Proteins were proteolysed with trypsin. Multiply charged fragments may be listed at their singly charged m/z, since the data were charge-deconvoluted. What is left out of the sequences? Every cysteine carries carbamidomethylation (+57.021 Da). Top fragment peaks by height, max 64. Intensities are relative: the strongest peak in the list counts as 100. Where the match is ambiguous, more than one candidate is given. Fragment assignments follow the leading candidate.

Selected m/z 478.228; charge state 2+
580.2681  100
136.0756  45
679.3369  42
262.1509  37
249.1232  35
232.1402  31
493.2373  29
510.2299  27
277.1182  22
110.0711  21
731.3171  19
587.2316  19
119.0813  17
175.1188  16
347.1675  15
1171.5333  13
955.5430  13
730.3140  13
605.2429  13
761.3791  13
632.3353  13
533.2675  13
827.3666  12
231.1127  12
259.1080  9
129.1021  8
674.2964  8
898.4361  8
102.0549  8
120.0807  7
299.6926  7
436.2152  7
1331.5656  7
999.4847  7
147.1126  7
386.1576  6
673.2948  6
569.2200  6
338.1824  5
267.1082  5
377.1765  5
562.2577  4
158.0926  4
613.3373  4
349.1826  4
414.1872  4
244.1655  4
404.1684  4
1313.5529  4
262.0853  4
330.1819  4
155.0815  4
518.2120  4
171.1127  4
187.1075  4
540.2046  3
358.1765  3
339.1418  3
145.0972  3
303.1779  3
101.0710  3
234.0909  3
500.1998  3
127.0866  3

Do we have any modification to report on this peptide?
Modifications to report: none.

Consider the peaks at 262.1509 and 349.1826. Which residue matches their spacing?
The observed gap, 87.0317, agrees with the residue mass of serine (S), 87.0320.

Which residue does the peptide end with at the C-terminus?
Arginine, R.

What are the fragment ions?
102.05 [a1] | 120.08 [imm. F] | 158.09 [y1-NH3] | 175.12 [y1] | 187.11 [int. VS] | 249.12 [a2] | 259.11 [b2-H2O] | 262.15 [y2] | 277.12 [b2] | 349.18 [y3] | 358.18 [b3-H2O] | 436.22 [y4] | 493.24 [y5] | 562.26 [y6-H2O] | 580.27 [y6] | 679.34 [y7]

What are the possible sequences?
#1 EFVSGSSSR (confidence 99%)

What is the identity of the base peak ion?
Assignment for m/z 580.2681: y6, i.e. the last 6 residues (SGSSSR), charge 1+.

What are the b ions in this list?
b2.